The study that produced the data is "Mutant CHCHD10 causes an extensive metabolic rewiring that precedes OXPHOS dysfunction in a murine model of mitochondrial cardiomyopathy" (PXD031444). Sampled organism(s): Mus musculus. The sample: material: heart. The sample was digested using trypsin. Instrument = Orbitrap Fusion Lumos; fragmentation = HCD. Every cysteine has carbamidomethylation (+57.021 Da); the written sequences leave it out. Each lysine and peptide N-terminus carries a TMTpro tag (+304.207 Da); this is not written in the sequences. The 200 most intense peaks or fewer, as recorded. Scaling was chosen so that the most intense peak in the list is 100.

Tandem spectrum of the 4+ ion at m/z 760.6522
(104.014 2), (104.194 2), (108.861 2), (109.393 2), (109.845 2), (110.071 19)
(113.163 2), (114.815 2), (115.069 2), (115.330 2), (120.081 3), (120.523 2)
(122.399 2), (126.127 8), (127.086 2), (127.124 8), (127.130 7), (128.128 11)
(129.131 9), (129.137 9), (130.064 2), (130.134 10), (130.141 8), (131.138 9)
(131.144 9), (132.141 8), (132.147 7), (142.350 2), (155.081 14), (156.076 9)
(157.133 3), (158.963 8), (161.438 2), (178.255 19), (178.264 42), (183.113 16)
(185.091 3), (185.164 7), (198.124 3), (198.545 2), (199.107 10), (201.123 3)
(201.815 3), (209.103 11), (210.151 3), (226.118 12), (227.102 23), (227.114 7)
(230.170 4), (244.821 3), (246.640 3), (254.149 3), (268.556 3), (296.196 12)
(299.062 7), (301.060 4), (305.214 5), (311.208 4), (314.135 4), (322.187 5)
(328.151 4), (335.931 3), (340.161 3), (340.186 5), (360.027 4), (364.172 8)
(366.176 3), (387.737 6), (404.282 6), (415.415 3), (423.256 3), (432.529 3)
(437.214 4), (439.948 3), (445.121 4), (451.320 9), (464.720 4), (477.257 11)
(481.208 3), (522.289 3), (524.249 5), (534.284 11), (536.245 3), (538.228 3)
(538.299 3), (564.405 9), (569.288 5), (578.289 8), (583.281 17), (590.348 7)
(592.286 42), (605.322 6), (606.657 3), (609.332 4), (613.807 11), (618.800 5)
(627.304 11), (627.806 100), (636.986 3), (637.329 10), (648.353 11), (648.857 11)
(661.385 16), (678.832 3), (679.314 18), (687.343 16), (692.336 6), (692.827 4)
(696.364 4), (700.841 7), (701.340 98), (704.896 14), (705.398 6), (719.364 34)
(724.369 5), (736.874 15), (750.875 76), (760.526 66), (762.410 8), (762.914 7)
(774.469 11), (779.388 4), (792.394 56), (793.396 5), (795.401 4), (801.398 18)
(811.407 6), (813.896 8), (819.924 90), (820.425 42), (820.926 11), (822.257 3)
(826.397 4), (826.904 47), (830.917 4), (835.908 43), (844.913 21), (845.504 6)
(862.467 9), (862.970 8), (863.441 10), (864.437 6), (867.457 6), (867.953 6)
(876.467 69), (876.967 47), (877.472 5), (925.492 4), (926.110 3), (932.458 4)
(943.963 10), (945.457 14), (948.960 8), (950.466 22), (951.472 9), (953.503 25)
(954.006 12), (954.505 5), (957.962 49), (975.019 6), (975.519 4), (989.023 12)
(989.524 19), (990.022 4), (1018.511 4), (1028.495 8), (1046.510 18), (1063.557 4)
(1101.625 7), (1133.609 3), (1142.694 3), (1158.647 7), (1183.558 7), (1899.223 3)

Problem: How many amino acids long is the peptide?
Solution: The peptide is 28 residues long.

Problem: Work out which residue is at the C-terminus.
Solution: H = histidine.

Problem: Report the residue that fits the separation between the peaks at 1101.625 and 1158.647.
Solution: A difference of 57.022 is observed; it matches glycine (G), residue mass 57.021.

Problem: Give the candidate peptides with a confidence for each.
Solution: VADALANAAGHLDDLPGALSALSDLHAH, 99%

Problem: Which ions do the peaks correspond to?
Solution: 819.924 [b14^2], 876.467 [b15^2], 792.394 [y7], 876.967 [b15^2 13C], 592.286 [y5], 820.425 [b14^2 13C], 953.503 [b17^2], 950.466 [y9], 110.071 [Imm-H], 989.524 [b18^2 13C], 679.314 [y6], 661.385 [b4], 704.896 [b12^2], 226.118 [int(PGA)], 954.006 [b17^2 13C], 989.023 [b18^2], 209.103 [y2-18], 648.857 [b11^2 13C], 128.128 [tag reporter], 648.353 [b11^2], 477.257 [y4], 820.926 [b14^2 13C2], 774.469 [b5], 863.441 [y8], 130.134 [tag reporter], 131.144 [tag reporter], 131.138 [tag reporter], 129.131 [tag reporter], 156.076 [y1], 129.137 [tag reporter], 951.472 [y9 13C], 364.172 [y3], 127.124 [tag reporter], 130.141 [tag reporter], 126.127 [tag reporter], 762.410 [b13^2], 132.141 [tag reporter], 1158.647 [b10], 132.147 [tag reporter], 590.348 [b3], 762.914 [b13^2 13C], 1101.625 [b9], 127.130 [tag reporter], 227.114 [y2], 404.282 [b1], 867.953 [b15-18^2 13C], 867.457 [b15-18^2], 864.437 [y8 13C], 811.407 [b14-17^2], 845.504 [b6], 705.398 [b12^2 13C], 793.396 [y7 13C], 305.214 [intact tag], 877.472 [b15^2 13C2], 322.187 [int(LHA)], 954.505 [b17^2 13C2], 990.022 [b18^2 13C2], 932.458 [y9-18], 1063.557 [y10], 437.214 [int(DLHA)], 366.176 [int(HLD)], 340.161 [y6^2]

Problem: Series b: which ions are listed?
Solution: b1, b3, b4, b5, b6, b9, b10, b11, b12, b13, b14, b15, b17 and b18.

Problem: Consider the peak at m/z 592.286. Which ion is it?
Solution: The ion y5 gives the peak at m/z 592.286; it corresponds to the last 5 residues (DLHAH), charge 1+.

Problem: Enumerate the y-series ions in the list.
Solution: y1, y2, y3, y4, y5, y6, y7, y8, y9 and y10.